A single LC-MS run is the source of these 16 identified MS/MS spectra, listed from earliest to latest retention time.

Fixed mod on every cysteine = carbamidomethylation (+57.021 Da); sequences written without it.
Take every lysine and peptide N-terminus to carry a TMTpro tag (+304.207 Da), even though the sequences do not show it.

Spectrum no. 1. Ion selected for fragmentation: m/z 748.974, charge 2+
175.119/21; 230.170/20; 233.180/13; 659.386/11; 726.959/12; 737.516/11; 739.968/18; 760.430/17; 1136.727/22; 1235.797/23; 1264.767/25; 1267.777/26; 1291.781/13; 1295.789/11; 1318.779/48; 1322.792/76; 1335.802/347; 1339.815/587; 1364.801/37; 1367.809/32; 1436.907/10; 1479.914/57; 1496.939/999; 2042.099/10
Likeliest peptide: KTGQLVSR - probable, 85%
Cleavages seen: 5 of 7; Neutral mass: 1495.933 Da
Fragment ions: 1496.94 p; 1235.80 b6; 1136.73 b5; 175.12 y1; 739.97 p-H2O++; 760.43 y7; 659.39 y6; 737.52 b1

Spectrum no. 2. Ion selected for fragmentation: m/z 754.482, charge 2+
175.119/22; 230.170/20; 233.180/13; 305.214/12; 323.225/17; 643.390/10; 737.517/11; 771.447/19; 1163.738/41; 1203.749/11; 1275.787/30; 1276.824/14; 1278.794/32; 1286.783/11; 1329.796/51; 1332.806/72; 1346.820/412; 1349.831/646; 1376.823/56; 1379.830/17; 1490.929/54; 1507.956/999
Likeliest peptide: KQAGVAIGR - probable, 90%
Cleavages seen: 5 of 8; Neutral mass: 1506.949 Da
Fragment ions: 1507.96 p; 1163.74 b6; 175.12 y1; 771.45 y8; 1276.82 b7; 305.21 whole tag; 737.52 b1; 643.39 y7

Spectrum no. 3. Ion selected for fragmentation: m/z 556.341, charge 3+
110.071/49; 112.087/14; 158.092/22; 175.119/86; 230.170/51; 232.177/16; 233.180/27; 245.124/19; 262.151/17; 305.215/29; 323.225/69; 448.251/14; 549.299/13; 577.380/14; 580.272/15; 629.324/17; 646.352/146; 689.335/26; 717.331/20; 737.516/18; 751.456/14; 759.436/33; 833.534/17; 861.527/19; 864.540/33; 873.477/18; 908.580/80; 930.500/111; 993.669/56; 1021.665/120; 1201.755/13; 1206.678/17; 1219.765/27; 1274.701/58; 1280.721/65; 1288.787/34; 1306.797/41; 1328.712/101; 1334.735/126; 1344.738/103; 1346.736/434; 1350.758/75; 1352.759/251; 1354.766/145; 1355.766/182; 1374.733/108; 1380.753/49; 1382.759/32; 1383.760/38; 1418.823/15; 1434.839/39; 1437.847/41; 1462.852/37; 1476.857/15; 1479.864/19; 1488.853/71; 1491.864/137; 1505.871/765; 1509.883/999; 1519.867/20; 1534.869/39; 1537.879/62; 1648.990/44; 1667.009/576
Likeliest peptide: KGNLPTSVSR - probable, 90%
Cleavages seen: 9 of 9; Neutral mass: 1666.001 Da
Fragment ions: 1667.01 p; 646.35 y6; 1021.67 b4; 930.50 y9; 175.12 y1; 908.58 b3; 993.67 a4; 1306.80 b7; 1288.79 b7-H2O; 759.44 y7; 305.22 whole tag; 1219.77 b6; 158.09 y1-NH3; 245.12 y2-NH3; 873.48 y8; 737.52 b1; 262.15 y2; 629.32 y6-NH3; 448.25 y4; 112.09 immonium R-NH3; 549.30 y5; 1201.76 b6-H2O

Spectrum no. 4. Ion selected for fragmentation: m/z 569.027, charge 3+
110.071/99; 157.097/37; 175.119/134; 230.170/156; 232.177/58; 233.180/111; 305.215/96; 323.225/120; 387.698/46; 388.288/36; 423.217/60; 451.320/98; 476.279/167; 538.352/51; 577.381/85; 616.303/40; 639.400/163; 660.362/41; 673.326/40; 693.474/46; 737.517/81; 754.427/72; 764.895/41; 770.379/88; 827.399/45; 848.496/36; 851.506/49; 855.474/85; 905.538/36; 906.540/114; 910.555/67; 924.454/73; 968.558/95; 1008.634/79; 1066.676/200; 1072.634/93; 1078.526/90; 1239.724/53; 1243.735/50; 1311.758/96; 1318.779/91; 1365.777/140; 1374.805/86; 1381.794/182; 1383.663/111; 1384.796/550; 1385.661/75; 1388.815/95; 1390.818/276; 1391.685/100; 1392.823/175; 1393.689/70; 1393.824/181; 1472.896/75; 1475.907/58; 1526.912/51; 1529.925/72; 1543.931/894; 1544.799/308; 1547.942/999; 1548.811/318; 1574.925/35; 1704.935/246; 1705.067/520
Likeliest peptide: KLTDTSK - probable, 90%
Cleavages seen: 6 of 6; Neutral mass: 1704.059 Da
Fragment ions: 1705.07 p; 1066.68 b4; 639.40 y3; 451.32 y1; 305.22 whole tag; 968.56 y6; 855.47 y5; 737.52 b1; 754.43 y4; 538.35 y2

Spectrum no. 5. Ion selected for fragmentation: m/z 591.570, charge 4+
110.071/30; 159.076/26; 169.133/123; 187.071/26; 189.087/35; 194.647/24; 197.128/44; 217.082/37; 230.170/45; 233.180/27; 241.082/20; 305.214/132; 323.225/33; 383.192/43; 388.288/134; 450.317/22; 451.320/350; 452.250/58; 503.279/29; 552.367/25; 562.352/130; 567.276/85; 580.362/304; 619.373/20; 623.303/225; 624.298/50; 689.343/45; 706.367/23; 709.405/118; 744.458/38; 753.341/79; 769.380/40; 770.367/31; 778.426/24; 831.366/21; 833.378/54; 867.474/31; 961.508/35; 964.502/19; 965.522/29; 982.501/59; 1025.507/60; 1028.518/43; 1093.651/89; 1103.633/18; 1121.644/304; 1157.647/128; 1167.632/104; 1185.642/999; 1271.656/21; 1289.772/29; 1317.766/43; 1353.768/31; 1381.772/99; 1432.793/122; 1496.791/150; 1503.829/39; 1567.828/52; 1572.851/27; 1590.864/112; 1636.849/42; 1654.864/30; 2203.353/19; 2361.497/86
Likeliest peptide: M(+15.99)DGEKPVDASEEK - secure, 99%
Cleavages seen: 11 of 12; Neutral mass: 2362.251 Da
Fragment ions: 1185.64 b5; 451.32 y1; 580.36 y2; 1121.64 b5-CH4SO; 1496.79 b8; 305.21 whole tag; 562.35 y2-H2O; 1157.65 a5; 169.13 internal PV-CO; 1432.79 b8-CH4SO; 709.41 y3; 1590.86 b10-CH4SO; 1167.63 b5-H2O; 1381.77 b7; 567.28 b2; 753.34 b4; 982.50 y6; 452.25 b1; 1567.83 b9; 624.30 b3; 689.34 b4-CH4SO; 197.13 internal PV; 383.19 internal PVDA; 1317.77 b7-CH4SO; 1636.85 b10-H2O; 1503.83 b9-CH4SO; 744.46 internal KPVD; 217.08 internal SE; 189.09 internal SE-CO; 867.47 y5; 1353.77 a7; 1654.86 b10; 503.28 b2-CH4SO; 159.08 internal AS; 187.07 internal GE; 778.43 y4-H2O; 619.37 internal GEK

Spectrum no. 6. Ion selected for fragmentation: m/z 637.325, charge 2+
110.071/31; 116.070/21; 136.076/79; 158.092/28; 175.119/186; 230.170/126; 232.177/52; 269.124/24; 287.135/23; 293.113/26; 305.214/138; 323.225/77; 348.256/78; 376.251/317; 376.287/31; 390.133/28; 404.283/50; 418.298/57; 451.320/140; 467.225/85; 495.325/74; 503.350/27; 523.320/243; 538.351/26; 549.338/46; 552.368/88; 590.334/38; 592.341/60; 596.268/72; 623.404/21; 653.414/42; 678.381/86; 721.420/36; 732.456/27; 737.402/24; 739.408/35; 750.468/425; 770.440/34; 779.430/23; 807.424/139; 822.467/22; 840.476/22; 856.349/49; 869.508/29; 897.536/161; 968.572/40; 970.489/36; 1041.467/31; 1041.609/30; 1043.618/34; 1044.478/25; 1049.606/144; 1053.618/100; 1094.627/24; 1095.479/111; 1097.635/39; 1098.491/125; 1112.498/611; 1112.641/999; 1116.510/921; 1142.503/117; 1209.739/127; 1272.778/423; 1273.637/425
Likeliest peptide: LMEEYER - probable, 90%
Cleavages seen: 6 of 6; Neutral mass: 1272.635 Da
Fragment ions: 1273.64 p; 175.12 y1; 807.42 b4; 305.21 whole tag; 678.38 b3; 467.23 y3; 136.08 immonium Y; 596.27 y4; 418.30 b1; 856.35 y6; 549.34 b2; 970.49 b5; 158.09 y1-NH3; 287.14 y2-NH3; 779.43 a4

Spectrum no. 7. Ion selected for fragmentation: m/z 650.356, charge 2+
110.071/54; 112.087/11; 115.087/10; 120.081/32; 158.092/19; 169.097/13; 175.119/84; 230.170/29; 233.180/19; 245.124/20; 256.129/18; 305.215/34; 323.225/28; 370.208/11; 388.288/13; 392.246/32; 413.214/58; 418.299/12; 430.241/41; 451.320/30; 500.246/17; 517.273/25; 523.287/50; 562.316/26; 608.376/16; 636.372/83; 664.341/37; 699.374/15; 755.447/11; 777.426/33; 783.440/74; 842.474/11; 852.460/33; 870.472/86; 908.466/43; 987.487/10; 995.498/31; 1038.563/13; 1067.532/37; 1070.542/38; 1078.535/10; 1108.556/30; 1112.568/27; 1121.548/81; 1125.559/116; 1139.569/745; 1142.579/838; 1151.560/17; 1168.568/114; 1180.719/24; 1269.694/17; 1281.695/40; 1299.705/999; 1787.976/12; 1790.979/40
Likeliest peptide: SMIFSPASR - secure, 99%
Cleavages seen: 7 of 8; Neutral mass: 1298.697 Da
Fragment ions: 1299.71 p; 870.47 b5; 175.12 y1; 636.37 b3; 783.44 b4; 413.21 y4-NH3; 523.29 b2; 908.47 y8; 430.24 y4; 664.34 y6; 305.22 whole tag; 852.46 b5-H2O; 777.43 y7; 392.25 b1; 120.08 immonium F; 517.27 y5; 245.12 y2-NH3; 158.09 y1-NH3; 500.25 y5-NH3; 608.38 a3; 1038.56 b7; 112.09 immonium R-NH3; 842.47 a5; 755.45 a4

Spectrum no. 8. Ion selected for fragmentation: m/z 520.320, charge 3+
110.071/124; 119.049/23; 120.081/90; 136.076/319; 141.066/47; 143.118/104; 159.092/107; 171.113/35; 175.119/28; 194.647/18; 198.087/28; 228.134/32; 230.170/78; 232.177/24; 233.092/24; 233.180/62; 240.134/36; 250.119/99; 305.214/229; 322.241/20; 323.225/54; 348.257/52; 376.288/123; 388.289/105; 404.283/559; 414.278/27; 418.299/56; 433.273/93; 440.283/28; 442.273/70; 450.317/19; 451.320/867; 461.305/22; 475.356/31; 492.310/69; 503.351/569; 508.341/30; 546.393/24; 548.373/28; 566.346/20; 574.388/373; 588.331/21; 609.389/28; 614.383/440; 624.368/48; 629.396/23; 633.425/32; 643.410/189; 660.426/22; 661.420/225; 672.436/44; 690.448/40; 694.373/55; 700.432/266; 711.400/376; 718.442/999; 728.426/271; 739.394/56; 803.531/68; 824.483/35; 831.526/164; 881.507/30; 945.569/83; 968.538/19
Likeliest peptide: VVASGLNYK - secure, 99%
Cleavages seen: 8 of 8; Neutral mass: 1557.938 Da
Fragment ions: 718.44 b5; 451.32 y1; 503.35 b2; 404.28 b1; 614.38 y2; 711.40 y3-NH3; 574.39 b3; 136.08 immonium Y; 728.43 y3; 700.43 b5-H2O; 305.21 whole tag; 661.42 b4; 643.41 b4-H2O; 831.53 b6; 376.29 a1; 143.12 internal VA-CO; 945.57 b7; 803.53 a6; 690.45 a5; 824.48 y4-NH3; 171.11 internal VA; 633.43 a4; 228.13 internal LN; 475.36 a2; 881.51 y5-NH3; 546.39 a3; 968.54 y6-NH3

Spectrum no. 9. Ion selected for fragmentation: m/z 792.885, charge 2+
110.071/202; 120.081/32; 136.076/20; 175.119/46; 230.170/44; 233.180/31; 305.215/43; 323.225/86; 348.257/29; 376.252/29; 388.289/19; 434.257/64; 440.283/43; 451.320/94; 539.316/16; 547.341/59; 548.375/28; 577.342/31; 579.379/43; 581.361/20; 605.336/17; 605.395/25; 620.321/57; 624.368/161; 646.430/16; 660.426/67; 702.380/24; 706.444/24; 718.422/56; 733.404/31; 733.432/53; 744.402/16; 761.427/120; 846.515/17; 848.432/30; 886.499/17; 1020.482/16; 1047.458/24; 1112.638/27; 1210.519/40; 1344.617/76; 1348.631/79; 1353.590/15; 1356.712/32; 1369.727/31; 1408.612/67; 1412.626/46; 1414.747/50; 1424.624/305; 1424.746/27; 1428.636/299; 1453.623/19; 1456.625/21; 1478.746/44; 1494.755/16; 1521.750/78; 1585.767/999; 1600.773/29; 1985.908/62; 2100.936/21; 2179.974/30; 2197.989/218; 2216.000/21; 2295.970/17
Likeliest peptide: AYYLACGFCR - probable, 90%
Cleavages seen: 5 of 9; Neutral mass: 1583.755 Da
Fragment ions: 175.12 y1; 305.22 whole tag; 120.08 immonium F; 348.26 a1; 376.25 b1; 702.38 b3; 136.08 immonium Y; 886.50 b5; 539.32 b2

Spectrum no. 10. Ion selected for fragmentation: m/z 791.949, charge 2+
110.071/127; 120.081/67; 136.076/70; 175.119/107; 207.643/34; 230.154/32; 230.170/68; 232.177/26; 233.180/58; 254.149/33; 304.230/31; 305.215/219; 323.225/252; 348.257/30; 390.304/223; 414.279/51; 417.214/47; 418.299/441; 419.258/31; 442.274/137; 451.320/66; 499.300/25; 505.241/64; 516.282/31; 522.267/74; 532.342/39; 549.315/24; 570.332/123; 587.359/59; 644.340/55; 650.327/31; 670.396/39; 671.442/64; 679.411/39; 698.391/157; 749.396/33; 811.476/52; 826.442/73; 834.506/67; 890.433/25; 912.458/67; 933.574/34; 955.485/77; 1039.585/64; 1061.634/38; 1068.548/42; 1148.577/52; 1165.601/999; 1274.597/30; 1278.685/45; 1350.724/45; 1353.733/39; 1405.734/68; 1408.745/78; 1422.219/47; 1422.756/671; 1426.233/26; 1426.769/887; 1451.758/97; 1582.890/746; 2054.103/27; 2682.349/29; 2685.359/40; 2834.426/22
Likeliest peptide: LPGVYVQPSYR - secure, 99%
Cleavages seen: 7 of 10; Neutral mass: 1581.883 Da
Fragment ions: 1165.60 y10; 1582.89 p; 418.30 b1; 390.30 a1; 305.22 whole tag; 175.12 y1; 522.27 y4; 136.08 immonium Y; 834.51 b5; 912.46 y7; 671.44 b4; 505.24 y4-NH3; 644.34 internal PGVYVQ; 1148.58 y10-NH3; 417.21 internal PGVY; 1068.55 y9; 1061.63 b7; 933.57 b6; 254.15 internal PGV; 749.40 y6; 650.33 y5; 516.28 internal PGVYV

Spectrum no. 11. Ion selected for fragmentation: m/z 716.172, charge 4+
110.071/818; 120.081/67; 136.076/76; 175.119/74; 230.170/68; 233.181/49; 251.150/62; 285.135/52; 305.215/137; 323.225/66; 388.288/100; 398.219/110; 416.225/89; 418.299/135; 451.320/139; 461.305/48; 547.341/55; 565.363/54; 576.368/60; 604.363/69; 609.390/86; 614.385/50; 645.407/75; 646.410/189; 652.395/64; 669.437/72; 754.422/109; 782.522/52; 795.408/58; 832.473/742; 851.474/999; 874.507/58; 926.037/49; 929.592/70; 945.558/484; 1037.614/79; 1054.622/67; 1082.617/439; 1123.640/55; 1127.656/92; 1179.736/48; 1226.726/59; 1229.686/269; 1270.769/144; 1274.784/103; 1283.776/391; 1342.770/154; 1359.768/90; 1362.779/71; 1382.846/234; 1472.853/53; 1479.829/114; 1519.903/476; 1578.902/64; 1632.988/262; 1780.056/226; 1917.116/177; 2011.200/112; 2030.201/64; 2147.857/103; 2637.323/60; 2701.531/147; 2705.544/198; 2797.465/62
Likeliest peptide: IEGLDIHFIHVKPPQLPSGR - secure, 99%
Cleavages seen: 14 of 19; Neutral mass: 2860.659 Da
Fragment ions: 851.47 y8; 110.07 immonium H; 832.47 b5; 945.56 b6; 1519.90 y11; 1082.62 b7; 1283.78 y9; 1229.69 b8; 1632.99 y12; 1382.85 y10; 1780.06 y13; 1917.12 y14; 1342.77 b9; 305.22 whole tag; 418.30 b1; 1479.83 b10; 2011.20 b12; 398.22 y4-H2O; 754.42 y7; 416.23 y4; 175.12 y1; 669.44 internal HVK; 604.36 b3; 1054.62 b13++; 120.08 immonium F; 1578.90 b11; 2030.20 y15; 251.15 internal IH; 576.37 a3; 547.34 b2; 782.52 internal IHVK; 285.14 internal HF

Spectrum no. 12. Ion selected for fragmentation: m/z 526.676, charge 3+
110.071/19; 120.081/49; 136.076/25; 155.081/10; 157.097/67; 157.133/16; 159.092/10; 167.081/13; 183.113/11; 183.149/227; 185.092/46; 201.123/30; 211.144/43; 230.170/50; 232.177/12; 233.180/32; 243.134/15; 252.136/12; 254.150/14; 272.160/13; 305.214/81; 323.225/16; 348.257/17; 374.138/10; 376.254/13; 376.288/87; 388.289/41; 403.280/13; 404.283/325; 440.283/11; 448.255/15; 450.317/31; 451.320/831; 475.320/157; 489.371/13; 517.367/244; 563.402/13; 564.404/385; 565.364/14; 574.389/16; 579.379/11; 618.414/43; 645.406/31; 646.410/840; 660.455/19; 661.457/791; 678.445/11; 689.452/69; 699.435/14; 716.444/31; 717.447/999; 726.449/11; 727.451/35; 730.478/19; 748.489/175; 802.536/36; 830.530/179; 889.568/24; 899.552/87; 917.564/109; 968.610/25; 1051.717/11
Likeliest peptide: VIEALSPIK - secure, 99%
Cleavages seen: 8 of 8; Neutral mass: 1577.006 Da
Fragment ions: 717.45 b4; 646.41 b3; 451.32 y1; 661.46 y3; 564.40 y2; 404.28 b1; 517.37 b2; 183.15 internal PI-CO; 830.53 b5; 748.49 y4; 917.56 b6; 899.55 b6-H2O; 376.29 a1; 305.21 whole tag; 689.45 a4; 157.10 internal SP-CO; 185.09 internal SP; 211.14 internal PI; 618.41 a3; 802.54 a5; 201.12 internal LS; 889.57 a6; 730.48 y4-H2O; 243.13 internal IE; 699.44 b4-H2O; 254.15 internal ALS-H2O; 272.16 internal ALS; 489.37 a2; 167.08 internal SP-H2O; 183.11 internal LS-H2O

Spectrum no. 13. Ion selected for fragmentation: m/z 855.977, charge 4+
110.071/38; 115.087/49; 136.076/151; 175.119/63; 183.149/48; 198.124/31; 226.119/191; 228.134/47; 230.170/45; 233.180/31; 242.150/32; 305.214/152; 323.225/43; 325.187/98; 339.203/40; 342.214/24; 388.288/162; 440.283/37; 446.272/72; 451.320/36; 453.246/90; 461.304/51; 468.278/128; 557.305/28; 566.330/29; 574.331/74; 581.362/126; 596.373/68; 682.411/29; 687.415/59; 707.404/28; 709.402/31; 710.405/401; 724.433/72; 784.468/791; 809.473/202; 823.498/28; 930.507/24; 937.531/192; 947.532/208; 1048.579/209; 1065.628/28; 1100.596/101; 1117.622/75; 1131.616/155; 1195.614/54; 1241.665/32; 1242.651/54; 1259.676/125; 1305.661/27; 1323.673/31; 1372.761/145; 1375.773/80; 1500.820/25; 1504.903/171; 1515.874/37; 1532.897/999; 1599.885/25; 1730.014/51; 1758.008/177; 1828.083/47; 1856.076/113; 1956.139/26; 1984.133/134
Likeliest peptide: YLEVQYKPQVQIQM(+15.99)TYPLQGLTR - secure, 99%
Cleavages seen: 17 of 22; Neutral mass: 3419.879 Da
Fragment ions: 1532.90 b7; 784.47 y7; 710.41 b3; 1048.58 y9; 947.53 y8; 809.47 b4; 937.53 b5; 226.12 internal PQ; 1758.01 b9; 1504.90 a7; 1131.62 y10-CH4SO; 305.21 whole tag; 136.08 immonium Y; 1372.76 y12-CH4SO; 468.28 b1; 581.36 b2; 1259.68 y11-CH4SO; 1100.60 b6; 325.19 internal PQV; 453.25 internal PQVQ; 574.33 y5; 446.27 y4; 724.43 internal QYK; 596.37 internal YK; 175.12 y1; 687.42 y6; 1195.61 y10; 1730.01 a9; 228.13 internal VQ; 339.20 internal PLQ; 440.28 a1; 1515.87 b7-NH3; 242.15 internal QI; 198.12 internal PQ-CO; 1323.67 y11; 682.41 a3; 566.33 internal PQVQI; 823.50 internal VQYK; 557.31 y5-NH3; 1305.66 y11-H2O; 1500.82 y13-CH4SO; 1599.89 y14-CH4SO; 930.51 y8-NH3

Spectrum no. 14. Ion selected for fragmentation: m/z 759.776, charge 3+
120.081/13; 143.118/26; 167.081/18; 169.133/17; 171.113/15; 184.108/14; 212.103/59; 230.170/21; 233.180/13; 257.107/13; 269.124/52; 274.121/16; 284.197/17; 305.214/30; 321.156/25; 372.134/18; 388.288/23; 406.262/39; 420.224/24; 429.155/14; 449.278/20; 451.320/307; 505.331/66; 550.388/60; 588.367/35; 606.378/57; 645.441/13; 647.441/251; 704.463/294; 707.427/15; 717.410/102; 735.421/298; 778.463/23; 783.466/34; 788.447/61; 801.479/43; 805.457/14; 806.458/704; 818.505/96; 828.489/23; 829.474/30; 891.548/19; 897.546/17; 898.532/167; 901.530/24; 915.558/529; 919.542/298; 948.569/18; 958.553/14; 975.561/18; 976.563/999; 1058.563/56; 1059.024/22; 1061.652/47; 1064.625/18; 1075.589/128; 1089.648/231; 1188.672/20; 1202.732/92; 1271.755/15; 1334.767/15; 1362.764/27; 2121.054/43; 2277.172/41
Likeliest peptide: TVTEALGILCPNGPVK - secure, 99%
Cleavages seen: 15 of 15; Neutral mass: 2276.306 Da
Fragment ions: 976.56 b7; 806.46 b5; 915.56 y6; 451.32 y1; 735.42 b4; 919.54 b6; 704.46 y4; 647.44 y3; 1089.65 b8; 898.53 y6-NH3; 1075.59 y7; 717.41 b4-H2O; 818.51 y5; 1202.73 b9; 505.33 b2; 788.45 b5-H2O; 550.39 y2; 212.10 internal PN; 606.38 b3; 1058.56 y7-NH3; 269.12 internal PNG; 1061.65 a8; 801.48 y5-NH3; 406.26 b1; 588.37 b3-H2O; 305.21 whole tag; 1362.76 b10; 143.12 internal LG-CO; 901.53 b6-H2O; 778.46 a5; 1188.67 y8; 891.55 a6; 372.13 internal CPN; 948.57 a7; 284.20 internal LGI; 274.12 internal LC; 171.11 internal LG; 1334.77 a10; 707.43 a4; 184.11 internal PN-CO; 429.16 internal CPNG; 958.55 b7-H2O

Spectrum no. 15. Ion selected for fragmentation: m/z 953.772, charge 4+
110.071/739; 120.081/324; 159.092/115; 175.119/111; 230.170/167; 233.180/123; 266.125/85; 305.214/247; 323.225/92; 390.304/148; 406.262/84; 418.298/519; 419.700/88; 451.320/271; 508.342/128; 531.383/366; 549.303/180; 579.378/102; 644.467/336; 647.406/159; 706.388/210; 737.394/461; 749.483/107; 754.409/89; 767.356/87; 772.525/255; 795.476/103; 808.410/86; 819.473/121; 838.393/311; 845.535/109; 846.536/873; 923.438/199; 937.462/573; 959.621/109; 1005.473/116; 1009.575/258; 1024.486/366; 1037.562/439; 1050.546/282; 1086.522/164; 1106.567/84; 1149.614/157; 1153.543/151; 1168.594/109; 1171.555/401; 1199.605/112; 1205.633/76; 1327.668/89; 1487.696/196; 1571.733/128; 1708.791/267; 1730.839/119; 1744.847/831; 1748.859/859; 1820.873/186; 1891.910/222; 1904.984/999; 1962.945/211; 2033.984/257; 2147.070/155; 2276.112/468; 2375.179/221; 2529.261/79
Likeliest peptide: SQSSNDTFPTAMHIAAALEVHQVLLPGLQK - probable, 90%
Cleavages seen: 11 of 29; Neutral mass: 3811.059 Da
Fragment ions: 846.54 y5; 110.07 immonium H; 1171.56 b8; 1024.49 b7; 120.08 immonium F; 451.32 y1; 1708.79 b13; 305.21 whole tag; 923.44 b6; 1153.54 b8-H2O; 1571.73 b12; 959.62 y6; 749.48 y4; 579.38 y2; 808.41 b5

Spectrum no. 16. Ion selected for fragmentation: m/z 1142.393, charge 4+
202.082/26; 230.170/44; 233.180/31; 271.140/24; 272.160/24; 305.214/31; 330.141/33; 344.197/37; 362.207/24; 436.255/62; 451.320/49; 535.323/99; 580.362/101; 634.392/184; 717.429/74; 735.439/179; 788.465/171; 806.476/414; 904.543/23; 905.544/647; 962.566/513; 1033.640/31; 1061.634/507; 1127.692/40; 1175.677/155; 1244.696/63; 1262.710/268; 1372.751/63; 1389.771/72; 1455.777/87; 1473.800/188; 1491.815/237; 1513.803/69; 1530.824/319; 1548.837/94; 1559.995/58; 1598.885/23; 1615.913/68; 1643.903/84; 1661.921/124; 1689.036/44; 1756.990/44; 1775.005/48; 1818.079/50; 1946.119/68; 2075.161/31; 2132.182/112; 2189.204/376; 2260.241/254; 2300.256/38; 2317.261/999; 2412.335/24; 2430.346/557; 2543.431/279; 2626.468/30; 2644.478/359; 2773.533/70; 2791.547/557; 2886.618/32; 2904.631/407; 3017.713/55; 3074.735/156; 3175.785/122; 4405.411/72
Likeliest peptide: MVVTAVGVNSQTGIIFTLLGAGGEEEEKKDEK - secure, 99%
Cleavages seen: 20 of 31; Neutral mass: 4565.543 Da
Fragment ions: 905.54 b6; 962.57 b7; 1061.63 b8; 806.48 b5; 1530.82 b13-H2O; 1262.71 b10; 1491.82 b12; 1473.80 b12-H2O; 634.39 b3; 735.44 b4; 788.47 b5-H2O; 1175.68 b9; 1661.92 b14; 580.36 y2; 535.32 b2; 1548.84 b13; 1643.90 b14-H2O; 717.43 b4-H2O; 1244.70 b10-H2O; 1372.75 b31+++; 436.26 b1; 1560.00 y5; 1818.08 y7; 451.32 y1; 1775.01 b15; 1689.04 y6; 1756.99 b15-H2O; 1127.69 y4; 2300.26 y13-H2O; 344.20 internal IFT-H2O; 330.14 internal NSQ; 1033.64 a8; 305.21 whole tag; 202.08 internal NS; 272.16 internal VTA; 362.21 internal IFT; 271.14 internal GVN

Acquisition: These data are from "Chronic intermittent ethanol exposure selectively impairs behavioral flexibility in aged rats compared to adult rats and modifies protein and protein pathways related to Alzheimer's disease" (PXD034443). The sample is from Rattus norvegicus. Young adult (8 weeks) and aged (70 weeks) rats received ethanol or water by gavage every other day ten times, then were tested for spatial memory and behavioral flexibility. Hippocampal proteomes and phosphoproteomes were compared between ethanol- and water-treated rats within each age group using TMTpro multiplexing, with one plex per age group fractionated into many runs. Sample conditions: material: hippocampus; time: aged (70 weeks old at start); tmt mix: ethanol gavage and water gavage rats; fraction: 15. enzyme=trypsin. Acquisition was done on Q Exactive HF.